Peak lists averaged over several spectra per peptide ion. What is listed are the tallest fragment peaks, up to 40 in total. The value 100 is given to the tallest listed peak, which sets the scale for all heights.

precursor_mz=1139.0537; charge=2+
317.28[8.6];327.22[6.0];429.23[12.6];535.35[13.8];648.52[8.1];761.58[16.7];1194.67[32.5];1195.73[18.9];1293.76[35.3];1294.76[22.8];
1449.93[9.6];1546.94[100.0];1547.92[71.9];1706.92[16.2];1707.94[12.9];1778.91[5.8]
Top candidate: DALEAAC[Carbamidomethyl]PGVVSC[Carbamidomethyl]ADIIAFAAR (prob. 90%)
Mods: carbamidomethylation on C7 and carbamidomethylation on C13 | Chemical formula: C97H157N27O32S2 | Backbone bonds with an ion: 10 of 21 | Protein: Peroxidase 2 (PER2, Q9FEQ8) | Location: 119-140 | Stretches of unproven order: D1-E4, G9-V10, S12-D15, A18-F19, A20-R22
Annotated peaks:
ion	m/z
y3	317.28
b4	429.23
y5	535.35
y6	648.52
y7	761.58
y11	1194.67
y11+i	1195.73
y12	1293.76
y12+i	1294.76
y14	1449.93
y15	1546.94
y15+i	1547.92
y16	1706.92
y16+i	1707.94

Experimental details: The sample derives from Zea mays. Ion dissociation was performed by HCD. Expect fragment mass errors of up to 0.5 m/z.